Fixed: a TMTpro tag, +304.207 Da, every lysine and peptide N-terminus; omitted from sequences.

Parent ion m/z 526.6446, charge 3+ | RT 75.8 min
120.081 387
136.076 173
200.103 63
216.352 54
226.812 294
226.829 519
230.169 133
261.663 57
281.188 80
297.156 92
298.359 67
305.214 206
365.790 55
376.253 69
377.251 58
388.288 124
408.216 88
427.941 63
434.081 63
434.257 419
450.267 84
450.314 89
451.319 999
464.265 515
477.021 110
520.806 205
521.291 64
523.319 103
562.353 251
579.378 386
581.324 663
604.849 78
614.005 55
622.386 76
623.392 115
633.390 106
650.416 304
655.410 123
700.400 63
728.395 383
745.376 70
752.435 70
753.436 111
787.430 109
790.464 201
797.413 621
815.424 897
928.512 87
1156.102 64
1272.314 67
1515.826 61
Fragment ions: 451.32 = y(1); 579.38 = y(2); 650.42 = y(3); 434.26 = b(1); 581.32 = b(2); 728.40 = b(3); 815.42 = b(4); 928.51 = b(5); 562.35 = y(2)-NH3; 633.39 = y(3)-NH3; 797.41 = b(4)-H2O; 700.40 = a(3); 787.43 = a(4); 200.10 = internal-AQ; 120.08 = imm(F); 305.21 = tag ion
Leading candidate: EFFSIAQK, probability 0.99
PTMs: only the fixed ones | Molecular formula: C62[13C]14H118N12[15N]4O19 | Precursor error: +0.6 ppm | Matched intensity: 58% | Bonds covered: 7 of 7 | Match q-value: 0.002 | Taxon: Bdellovibrio bacteriovorus

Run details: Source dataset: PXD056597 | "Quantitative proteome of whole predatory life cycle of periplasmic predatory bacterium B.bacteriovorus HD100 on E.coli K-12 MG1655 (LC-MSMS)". The sample was obtained from Bdellovibrio bacteriovorus HD100. Experimental condition: strain: HD100 and K-12 MG1655; material: cell pellet; genotype: wild type; medium: Ca/HEPES buffer. Peptides were produced with trypsin as the protease. The instrument used was Orbitrap Fusion Lumos.